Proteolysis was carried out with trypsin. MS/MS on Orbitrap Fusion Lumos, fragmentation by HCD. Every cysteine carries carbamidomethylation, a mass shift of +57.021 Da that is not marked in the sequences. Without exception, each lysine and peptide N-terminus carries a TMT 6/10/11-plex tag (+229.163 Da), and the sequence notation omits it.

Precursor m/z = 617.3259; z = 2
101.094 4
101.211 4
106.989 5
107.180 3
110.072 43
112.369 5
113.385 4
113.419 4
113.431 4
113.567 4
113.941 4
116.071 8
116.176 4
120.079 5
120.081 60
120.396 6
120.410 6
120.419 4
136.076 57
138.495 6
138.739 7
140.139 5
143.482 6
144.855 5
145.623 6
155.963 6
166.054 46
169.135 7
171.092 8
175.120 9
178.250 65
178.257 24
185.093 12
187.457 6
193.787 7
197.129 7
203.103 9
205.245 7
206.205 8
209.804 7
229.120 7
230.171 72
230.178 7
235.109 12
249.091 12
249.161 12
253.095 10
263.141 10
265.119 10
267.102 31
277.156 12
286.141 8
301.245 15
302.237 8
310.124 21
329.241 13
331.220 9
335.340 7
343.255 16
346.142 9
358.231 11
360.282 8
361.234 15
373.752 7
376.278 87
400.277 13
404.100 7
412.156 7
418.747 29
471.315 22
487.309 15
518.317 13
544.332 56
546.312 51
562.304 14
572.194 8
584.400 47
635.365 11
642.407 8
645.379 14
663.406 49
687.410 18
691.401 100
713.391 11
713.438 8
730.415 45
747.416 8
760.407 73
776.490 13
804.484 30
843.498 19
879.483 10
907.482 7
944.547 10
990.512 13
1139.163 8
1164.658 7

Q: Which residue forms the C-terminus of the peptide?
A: Methionine, M.

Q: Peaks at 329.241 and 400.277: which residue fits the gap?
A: The gap is 71.036, which matches alanine (A), residue mass 71.037.

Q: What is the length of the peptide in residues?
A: Residue count: 9.

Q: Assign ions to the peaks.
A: y(1) +M[Oxidation] (166.054), y(2) +T (267.102), b(1) +V (329.241), b(2) +A (400.277), b(3) +S (487.309), b(4) +G (544.332), b(5) +F (691.401), b(6) +I (804.484), y(2)-CH4SO (203.103), y(2)-H2O (249.091), y(3)-H2O (412.156), a(1) (301.245), a(5) (663.406), a(6) (776.490), imm(F) (120.081), imm(Y) (136.076), cleaved tag (230.171)

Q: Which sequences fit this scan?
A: VASGFIYTM[Oxidation] (high)

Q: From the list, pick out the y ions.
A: y1 and y2.

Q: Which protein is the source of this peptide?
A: NADPH-dependent FMN reductase (Dhaf_1125, B8FZW1), residues 124 to 132.

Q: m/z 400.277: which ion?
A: The peak at m/z 400.277 comes from b(2), that is, the first 2 residues (VA), charge 1+.

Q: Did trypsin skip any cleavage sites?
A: No.